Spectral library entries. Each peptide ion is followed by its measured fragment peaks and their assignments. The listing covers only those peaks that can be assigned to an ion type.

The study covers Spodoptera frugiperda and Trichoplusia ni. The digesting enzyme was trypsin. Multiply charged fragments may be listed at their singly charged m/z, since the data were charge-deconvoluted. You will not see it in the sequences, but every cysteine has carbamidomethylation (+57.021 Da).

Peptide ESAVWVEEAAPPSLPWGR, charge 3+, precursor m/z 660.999
159.092,0.029 Imm-W
175.120,0.047 y1
201.124,0.044 int. SL
229.118,0.028 int. VE
286.154,0.032 int. VW
515.274,0.124 y4
555.263,0.055 b5-H2O
573.271,0.016 b5
628.353,0.016 y5
654.329,0.015 b6-H2O
655.327,0.016 y12++
715.392,0.073 y6
812.442,0.437 y7
909.495,1.000 y8
980.521,0.026 y9
How sure: confident

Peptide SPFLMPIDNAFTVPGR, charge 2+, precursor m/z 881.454
120.081,0.094 Imm-F
157.097,0.020 a2
175.120,0.026 y1
185.092,0.033 b2
217.132,0.022 int. PF-CO
245.128,0.040 int. PF
314.151,0.027 b3-H2O
329.193,0.085 y3
332.161,0.275 b3
358.214,0.037 int. PFL
417.247,0.038 a4
445.246,0.097 b4
676.379,0.037 y6
861.459,0.087 y8
1186.622,1.000 y11
1317.653,0.212 y12
1430.735,0.069 y13
How sure: confident

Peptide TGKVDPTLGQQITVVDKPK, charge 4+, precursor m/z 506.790
129.103,0.204 y1-H2O
186.088,0.197 int. GQ
201.123,0.070 int. TV
244.129,0.105 int. DK
244.165,0.208 y2
299.662,0.072 b6++
314.144,0.145 int. GQQ
343.196,0.114 int. KVD
372.263,0.158 y3
386.240,0.072 b4
427.232,0.081 int. LGQQ
435.242,0.083 b9++
487.289,0.295 y4
501.268,0.490 b5
586.358,0.523 y5
598.325,0.130 b6
681.358,0.524 b7-H2O
685.426,0.478 y6
699.367,0.522 b7
786.472,1.000 y7
794.439,0.121 b8-H2O
812.455,0.104 b8
869.477,0.072 b9
899.559,0.271 y8
997.542,0.080 b10
1027.608,0.190 y9
1107.578,0.114 b11-H2O
1138.652,0.091 y10-NH3
1212.695,0.416 y11
1325.780,0.315 y12
How sure: confident

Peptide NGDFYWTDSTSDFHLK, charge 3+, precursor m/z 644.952
120.081,0.684 Imm-F
129.102,0.193 y1-H2O
130.086,0.106 y1-NH3
136.076,0.438 Imm-Y
147.113,0.148 y1
159.092,0.550 Imm-W
172.071,0.419 b2
260.198,0.145 y2
270.073,0.128 b3-NH3
287.099,0.245 b3
397.255,0.139 y3
434.168,0.116 b4
544.324,0.397 y4
659.361,0.162 y5
660.309,0.126 y11-NH3++
746.386,0.441 y6
847.424,0.444 y7
934.471,0.448 y8
1049.492,1.000 y9
1150.541,0.856 y10
How sure: confident